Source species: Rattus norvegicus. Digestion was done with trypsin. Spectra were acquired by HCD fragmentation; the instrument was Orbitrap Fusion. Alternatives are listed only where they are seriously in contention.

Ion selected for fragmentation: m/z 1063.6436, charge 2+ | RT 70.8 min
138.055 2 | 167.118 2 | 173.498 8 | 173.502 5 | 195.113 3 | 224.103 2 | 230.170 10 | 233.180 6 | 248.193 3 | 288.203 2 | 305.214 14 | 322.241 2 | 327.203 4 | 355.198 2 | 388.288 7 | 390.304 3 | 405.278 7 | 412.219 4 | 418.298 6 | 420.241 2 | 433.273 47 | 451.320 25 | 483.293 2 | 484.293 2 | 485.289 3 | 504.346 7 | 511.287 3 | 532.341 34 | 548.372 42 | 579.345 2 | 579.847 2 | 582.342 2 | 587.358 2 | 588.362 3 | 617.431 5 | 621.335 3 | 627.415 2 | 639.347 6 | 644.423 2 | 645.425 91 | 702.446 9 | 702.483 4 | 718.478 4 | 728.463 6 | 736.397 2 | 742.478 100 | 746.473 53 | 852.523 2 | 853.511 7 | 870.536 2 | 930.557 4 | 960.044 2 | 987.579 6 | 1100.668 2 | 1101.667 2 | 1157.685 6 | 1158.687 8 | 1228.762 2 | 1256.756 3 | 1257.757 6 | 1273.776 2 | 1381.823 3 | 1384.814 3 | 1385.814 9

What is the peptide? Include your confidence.
(+304.21)-QVLTPSGLGVQPPPK(+304.21)
Estimated confidence: confident

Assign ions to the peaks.
internal PP-CO (167.118); internal PP (195.113); cleaved tag (305.214); internal GLGV (327.203); internal PSGL (355.198); a1 (405.278); internal PSGLG (412.219); b1 (433.273); y1 (451.320); a2 (504.346); internal PSGLGV (511.287); b2 (532.341); y2 (548.372); a3 (617.431); b3-H2O (627.415); b3 (645.425); a4 (718.478); b4-H2O (728.463); y4 (742.478); b4 (746.473); y5-NH3 (853.511); y5 (870.536); b6 (930.557); b7 (987.579); b8 (1100.668); b8 iso1 (1101.667); b9 (1157.685); b9 iso1 (1158.687); a10 (1228.762); b10 (1256.756); b11 (1384.814)

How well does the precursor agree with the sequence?
The computed m/z is 1063.6451; the error is therefore -1.4 ppm.